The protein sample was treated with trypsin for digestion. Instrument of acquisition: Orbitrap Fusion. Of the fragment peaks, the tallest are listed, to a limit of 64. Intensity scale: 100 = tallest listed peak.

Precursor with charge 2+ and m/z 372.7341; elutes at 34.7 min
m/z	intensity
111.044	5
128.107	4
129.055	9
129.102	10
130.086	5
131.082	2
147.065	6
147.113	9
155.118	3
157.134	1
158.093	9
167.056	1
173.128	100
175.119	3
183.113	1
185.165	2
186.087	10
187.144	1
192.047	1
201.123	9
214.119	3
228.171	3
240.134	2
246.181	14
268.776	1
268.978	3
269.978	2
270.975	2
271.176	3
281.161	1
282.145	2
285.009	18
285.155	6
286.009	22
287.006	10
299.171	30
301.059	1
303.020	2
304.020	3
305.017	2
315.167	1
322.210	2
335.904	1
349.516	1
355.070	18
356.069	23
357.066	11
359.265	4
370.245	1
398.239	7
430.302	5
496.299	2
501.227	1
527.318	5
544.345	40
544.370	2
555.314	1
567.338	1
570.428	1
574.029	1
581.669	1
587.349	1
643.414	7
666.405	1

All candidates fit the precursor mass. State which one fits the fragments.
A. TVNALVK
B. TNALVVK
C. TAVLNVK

The peptide is TVNALVK (A). In terms of matched b and y ions, the counts are 9 for A, 4 for B and 4 for C.

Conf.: very high
Fragment matches: a2 = 173.13 | y5 = 544.35 | int. NAL = 299.17 | y2 = 246.18 | int. NA = 186.09 | y1-H2O = 129.10 | b2 = 201.12 | y1 = 147.11 | int. NA-CO = 158.09 | int. VNAL = 398.24 | y6 = 643.41 | int. VNA = 285.16 | y4 = 430.30 | y5-NH3 = 527.32 | y1-NH3 = 130.09 | y3 = 359.27 | int. VN = 214.12 | y2-H2O = 228.17 | y6++ = 322.21 | b3 = 315.17 | b2-H2O = 183.11